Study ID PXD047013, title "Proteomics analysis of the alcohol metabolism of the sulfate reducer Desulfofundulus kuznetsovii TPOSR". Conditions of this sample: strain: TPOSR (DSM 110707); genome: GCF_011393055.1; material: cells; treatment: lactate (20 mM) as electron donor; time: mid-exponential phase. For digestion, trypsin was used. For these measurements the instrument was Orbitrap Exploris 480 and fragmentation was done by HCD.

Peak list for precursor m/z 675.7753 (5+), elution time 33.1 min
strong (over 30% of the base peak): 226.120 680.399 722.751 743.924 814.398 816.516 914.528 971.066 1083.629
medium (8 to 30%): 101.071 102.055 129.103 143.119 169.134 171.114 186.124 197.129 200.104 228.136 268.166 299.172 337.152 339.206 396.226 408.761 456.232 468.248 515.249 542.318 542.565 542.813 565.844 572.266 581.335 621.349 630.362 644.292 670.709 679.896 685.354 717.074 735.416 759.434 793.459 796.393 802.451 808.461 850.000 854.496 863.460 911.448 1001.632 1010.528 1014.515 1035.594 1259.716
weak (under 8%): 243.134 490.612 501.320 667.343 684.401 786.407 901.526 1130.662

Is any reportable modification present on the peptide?
Modifications to report: none.

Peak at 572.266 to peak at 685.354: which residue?
The spacing of 113.088 matches leucine or isoleucine (L/I), whose residue mass is 113.084.

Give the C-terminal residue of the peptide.
R (arginine).

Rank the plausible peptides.
AVQDTGIEPVAQPQLELVQVEEGKPVVFKAR
How sure: secure

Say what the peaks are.
y19+++ at 722.751; y7 at 816.516; y17++ at 971.066; y19++ at 1083.629; internal-PQLELV at 680.399; b8 at 814.398; internal-QP at 226.120; y13++ at 743.924; y16++ at 914.528; y12++ at 679.896; imm Q at 101.071; a2 at 143.119; y14++ at 793.459; y11++ at 630.362; y15++ at 850.000; internal-PVAQ at 396.226; imm E at 102.055; internal-PV-CO at 169.134; b7 at 685.354; y13-NH3++ at 735.416; b2 at 171.114; internal-AQ at 200.104; b6 at 572.266; internal-PQLEL at 581.335; internal-PV at 197.129; b5 at 515.249; internal-PQLE at 468.248; y11-H2O++ at 621.349; internal-GK at 186.124; y23+++ at 854.496; internal-PQL at 339.206; b8-H2O at 796.393; y10++ at 565.844; y11 at 1259.716; y9 at 1001.632; b10 at 1010.528; y7++ at 408.761; b9 at 911.448; internal-PVA at 268.166; internal-VQ at 228.136; b3 at 299.172; b7-H2O at 667.343; internal-IE at 243.134; a8 at 786.407; y9++ at 501.320; y10 at 1130.662